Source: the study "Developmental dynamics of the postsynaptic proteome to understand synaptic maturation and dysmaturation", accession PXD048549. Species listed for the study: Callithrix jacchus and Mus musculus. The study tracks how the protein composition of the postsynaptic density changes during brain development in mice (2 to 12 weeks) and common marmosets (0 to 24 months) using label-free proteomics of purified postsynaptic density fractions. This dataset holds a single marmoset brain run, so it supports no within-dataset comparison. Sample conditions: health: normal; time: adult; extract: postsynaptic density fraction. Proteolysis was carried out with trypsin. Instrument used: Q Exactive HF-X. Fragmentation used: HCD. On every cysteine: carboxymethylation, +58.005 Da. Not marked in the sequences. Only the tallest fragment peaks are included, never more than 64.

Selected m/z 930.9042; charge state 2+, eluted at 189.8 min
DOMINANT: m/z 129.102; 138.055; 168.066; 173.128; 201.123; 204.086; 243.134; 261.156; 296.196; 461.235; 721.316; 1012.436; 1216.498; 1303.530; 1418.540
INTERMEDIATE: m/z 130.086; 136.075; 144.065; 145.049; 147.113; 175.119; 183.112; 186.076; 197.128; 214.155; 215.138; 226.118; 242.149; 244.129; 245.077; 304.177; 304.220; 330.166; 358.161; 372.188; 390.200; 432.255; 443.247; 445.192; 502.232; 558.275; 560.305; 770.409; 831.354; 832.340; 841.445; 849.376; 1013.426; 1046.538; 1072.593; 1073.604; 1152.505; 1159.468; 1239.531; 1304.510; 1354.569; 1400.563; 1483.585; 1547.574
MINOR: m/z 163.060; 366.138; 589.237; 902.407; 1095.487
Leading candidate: LSLEDSGM(ox)YQCVAENK
Conf.: secure, 99%
Modifications: oxidation on M8 | Precursor error: +1.1 ppm | Bond coverage: 14 of 15 | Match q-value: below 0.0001 | From protein: Contactin-3 (CNTN2, U3E7A1) | Protein positions: 385-400 | Species: Callithrix jacchus | Precursor neutral mass: 1859.794 Da
Assignments:
461.235 y4
261.156 y2
296.196 b3-H2O
201.123 b2
129.102 y1-H2O
721.316 y6
1012.436 b9
243.134 LE internal
1418.540 y12
173.128 a2
1216.498 y10
1303.530 y11
849.376 b8
560.305 y5
372.188 y3-H2O
390.200 y3
147.113 y1
1239.531 y11-CH4SO
215.138 LE-CO internal
358.161 LED internal
1547.574 y13
445.192 SLED internal
330.166 SLE internal
832.340 y7-NH3
244.129 y2-NH3
1400.563 b12
183.112 b2-H2O
245.077 ED internal
130.086 y1-NH3
443.247 b4
558.275 b5
136.075 imm Y
831.354 b8-H2O
1159.468 y9